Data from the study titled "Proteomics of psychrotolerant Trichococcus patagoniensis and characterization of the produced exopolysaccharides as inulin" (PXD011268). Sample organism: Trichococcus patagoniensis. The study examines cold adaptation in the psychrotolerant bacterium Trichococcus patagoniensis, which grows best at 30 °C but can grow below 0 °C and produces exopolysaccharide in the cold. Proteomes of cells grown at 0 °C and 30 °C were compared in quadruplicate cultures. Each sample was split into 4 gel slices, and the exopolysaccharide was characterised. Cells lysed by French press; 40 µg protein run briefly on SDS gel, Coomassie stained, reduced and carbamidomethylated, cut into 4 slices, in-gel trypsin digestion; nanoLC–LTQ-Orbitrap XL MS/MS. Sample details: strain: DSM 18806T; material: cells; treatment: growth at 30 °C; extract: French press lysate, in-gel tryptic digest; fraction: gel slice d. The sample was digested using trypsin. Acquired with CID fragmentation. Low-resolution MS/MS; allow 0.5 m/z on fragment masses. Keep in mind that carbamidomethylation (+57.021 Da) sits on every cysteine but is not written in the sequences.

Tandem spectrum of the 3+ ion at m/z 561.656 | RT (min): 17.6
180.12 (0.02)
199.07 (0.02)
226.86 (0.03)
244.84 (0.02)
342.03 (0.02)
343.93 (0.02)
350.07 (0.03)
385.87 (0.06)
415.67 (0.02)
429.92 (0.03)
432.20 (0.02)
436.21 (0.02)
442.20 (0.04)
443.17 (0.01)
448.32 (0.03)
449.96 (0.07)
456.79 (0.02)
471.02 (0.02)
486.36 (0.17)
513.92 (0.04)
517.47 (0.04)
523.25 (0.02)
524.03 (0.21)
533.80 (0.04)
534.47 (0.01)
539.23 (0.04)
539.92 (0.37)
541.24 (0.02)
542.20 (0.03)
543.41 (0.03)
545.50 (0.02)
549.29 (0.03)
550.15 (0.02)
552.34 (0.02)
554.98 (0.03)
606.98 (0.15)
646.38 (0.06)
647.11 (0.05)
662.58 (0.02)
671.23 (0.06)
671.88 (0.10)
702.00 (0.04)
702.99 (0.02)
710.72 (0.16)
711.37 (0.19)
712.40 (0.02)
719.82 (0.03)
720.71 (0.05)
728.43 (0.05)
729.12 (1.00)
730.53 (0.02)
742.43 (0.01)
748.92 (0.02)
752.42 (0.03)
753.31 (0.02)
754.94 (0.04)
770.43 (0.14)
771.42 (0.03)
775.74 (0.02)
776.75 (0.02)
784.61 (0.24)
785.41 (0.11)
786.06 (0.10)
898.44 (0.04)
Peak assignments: [(199.07, "a2"), (432.20, "y3"), (449.96, "y7(2+)"), (486.36, "y12(3+)"), (513.92, "y8(2+)"), (524.03, "y13(3+)"), (606.98, "y10(2+)"), (729.12, "y12(2+)"), (752.42, "y6-H2O"), (753.31, "y6-H2O 13C"), (754.94, "b13(2+)"), (770.43, "y6"), (771.42, "y6 13C"), (898.44, "y7")]
Possible identities:
  ILDEVSKKPQIQER: very high, 99%
Modified residues: none; Backbone bonds with an ion: 8 of 13; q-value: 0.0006; From protein: GTP cyclohydrolase 1 (folE, A0A2T5IQW0); Residues the ladder does not order: D3-E4, V5-S6, P9-I11, Q12-E13